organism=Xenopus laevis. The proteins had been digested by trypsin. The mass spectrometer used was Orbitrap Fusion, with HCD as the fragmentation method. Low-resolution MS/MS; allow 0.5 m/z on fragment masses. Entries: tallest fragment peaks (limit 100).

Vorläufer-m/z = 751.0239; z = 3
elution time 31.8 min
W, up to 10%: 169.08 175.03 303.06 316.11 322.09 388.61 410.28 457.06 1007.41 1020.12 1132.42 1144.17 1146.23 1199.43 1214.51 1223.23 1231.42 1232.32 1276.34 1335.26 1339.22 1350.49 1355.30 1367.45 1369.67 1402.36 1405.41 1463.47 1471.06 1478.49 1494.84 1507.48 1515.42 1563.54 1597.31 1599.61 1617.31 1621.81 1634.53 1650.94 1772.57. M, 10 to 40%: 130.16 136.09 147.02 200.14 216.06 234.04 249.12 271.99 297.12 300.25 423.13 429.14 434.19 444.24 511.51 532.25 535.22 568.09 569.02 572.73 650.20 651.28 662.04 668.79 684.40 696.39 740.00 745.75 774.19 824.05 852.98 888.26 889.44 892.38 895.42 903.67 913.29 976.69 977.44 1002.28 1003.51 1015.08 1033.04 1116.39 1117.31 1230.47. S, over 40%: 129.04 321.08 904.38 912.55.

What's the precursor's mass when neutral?
2250.050 Da, calculated as (m/z − 1.00728) × 3.

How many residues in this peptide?
It contains 19 residues.

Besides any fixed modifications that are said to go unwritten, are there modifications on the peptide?
Yes, specifically acetylation on the N-terminus.

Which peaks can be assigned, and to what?
169.08 = b2-H2O; 175.03 = y1; 300.25 = b3; 410.28 = b4-H2O; 511.51 = b9^2; 532.25 = y4; 568.09 = b10^2 or b15-H2O^3; 684.40 = y11^2; 774.19 = y6; 888.26 = y7; 912.55 = y15^2; 976.69 = y16^2; 1002.28 = y8; 1033.04 = y17^2; 1116.39 = y9; 1117.31 = y9 M+1; 1230.47 = y10; 1231.42 = y10 M+1; 1367.45 = y11

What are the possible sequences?
(ac)-SGLKPETEHNNNNIEEEVR
Confidence: 0.99

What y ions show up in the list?
y1, y4, y6, y7, y8, y9, y10, y11, y15, y16 and y17.

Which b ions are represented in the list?
b3 and b9.

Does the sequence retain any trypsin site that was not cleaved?
The peptide contains none.

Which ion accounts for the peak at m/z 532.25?
The signal at m/z 532.25 corresponds to y4, namely the last 4 residues (EEVR), charge 1+.